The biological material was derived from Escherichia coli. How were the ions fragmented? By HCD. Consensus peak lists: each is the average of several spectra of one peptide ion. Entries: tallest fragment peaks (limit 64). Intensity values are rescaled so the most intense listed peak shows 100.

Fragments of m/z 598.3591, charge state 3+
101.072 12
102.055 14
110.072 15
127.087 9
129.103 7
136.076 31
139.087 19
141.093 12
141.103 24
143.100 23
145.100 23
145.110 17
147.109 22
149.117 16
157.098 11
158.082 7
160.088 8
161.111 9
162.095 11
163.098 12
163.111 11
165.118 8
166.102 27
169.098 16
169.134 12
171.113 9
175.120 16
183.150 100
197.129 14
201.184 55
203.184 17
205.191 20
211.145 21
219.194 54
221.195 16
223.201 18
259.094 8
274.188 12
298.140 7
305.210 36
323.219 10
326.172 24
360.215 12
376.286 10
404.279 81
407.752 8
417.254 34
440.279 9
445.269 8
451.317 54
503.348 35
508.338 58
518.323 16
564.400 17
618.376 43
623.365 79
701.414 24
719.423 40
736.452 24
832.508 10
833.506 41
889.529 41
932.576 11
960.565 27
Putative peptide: [iTRAQ8plex]-VVN[Deamidated]TLGAPIDGK[iTRAQ8plex] (0.99)
Calculated monoisotopic mass: 1792.0556 Da
Intensity explained: 57%
Taxon: Escherichia coli
Fragment matches:
| m/z | ion |
|---|---|
| 141.10 | internal AP-28 |
| 169.10 | internal AP |
| 171.11 | internal LG |
| 183.15 | internal PI-28 |
| 211.15 | internal PI |
| 305.21 | tag ion |
| 326.17 | internal PID |
| 360.22 | y4-17(2+) |
| 376.29 | a1 |
| 404.28 | b1 |
| 417.25 | y5(2+) |
| 451.32 | y1 |
| 503.35 | b2 |
| 508.34 | y2 |
| 618.38 | b3 |
| 623.37 | y3 |
| 701.41 | b4-18 |
| 719.42 | b4 |
| 736.45 | y4 |
| 832.51 | b5 |
| 833.51 | y5 |
| 889.53 | b6 |
| 932.58 | a7 |
| 960.57 | b7 |